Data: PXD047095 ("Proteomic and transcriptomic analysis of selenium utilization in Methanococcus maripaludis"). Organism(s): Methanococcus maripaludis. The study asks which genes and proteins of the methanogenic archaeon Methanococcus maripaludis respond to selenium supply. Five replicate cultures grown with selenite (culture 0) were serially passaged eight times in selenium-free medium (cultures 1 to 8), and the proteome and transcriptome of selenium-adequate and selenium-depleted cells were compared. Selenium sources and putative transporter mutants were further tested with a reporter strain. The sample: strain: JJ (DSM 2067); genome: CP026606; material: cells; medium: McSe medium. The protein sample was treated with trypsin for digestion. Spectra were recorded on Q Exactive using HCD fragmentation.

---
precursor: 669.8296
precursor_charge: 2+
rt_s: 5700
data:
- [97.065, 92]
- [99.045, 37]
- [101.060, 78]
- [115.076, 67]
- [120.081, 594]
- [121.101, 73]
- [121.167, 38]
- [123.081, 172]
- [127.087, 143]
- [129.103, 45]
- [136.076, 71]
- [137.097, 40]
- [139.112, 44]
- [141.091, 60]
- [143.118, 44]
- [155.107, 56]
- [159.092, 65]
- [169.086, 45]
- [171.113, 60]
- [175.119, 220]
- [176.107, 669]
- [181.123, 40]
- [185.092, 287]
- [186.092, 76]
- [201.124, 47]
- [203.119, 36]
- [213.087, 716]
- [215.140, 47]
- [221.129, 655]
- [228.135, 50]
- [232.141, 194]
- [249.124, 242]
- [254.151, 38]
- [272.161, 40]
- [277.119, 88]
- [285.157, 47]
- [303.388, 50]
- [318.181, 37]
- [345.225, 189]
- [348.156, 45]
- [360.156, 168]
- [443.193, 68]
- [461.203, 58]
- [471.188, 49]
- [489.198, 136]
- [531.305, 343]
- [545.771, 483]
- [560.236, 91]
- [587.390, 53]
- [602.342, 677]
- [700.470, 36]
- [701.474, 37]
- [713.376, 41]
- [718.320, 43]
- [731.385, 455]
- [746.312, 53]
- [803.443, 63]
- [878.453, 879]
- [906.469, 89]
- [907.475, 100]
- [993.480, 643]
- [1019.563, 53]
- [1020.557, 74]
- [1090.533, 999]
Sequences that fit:
* FTPDFEAWLGR | confident
Modifications: none; Molecular formula: C64H87N15O17; Theoretical neutral mass: 1337.6404 Da; Observed mass: 1337.645 Da; Cleavage: one end was not made by the enzyme; Residues the ladder does not order: F1-T2
Fragment annotation:
- 1090.533: y9
- 878.453: y7
- 213.087: internal PD
- 602.342: y5
- 221.129: a2
- 993.480: y8
- 120.081: imm(F)
- 545.771: y9(2+)
- 731.385: y6
- 531.305: y4
- 185.092: internal PD-CO
- 249.124: b2
- 175.119: y1
- 232.141: y2
- 345.225: y3
- 360.156: internal PDF
- 489.198: internal PDFE
- 560.236: internal PDFEA
- 277.119: internal FE
- 443.193: b4-H2O
- 159.092: imm(W)
- 171.113: internal LG
- 461.203: b4
- 746.312: internal PDFEAW
- 348.156: internal FEA
- 143.118: internal LG-CO
- 713.376: y6-H2O
- 318.181: a3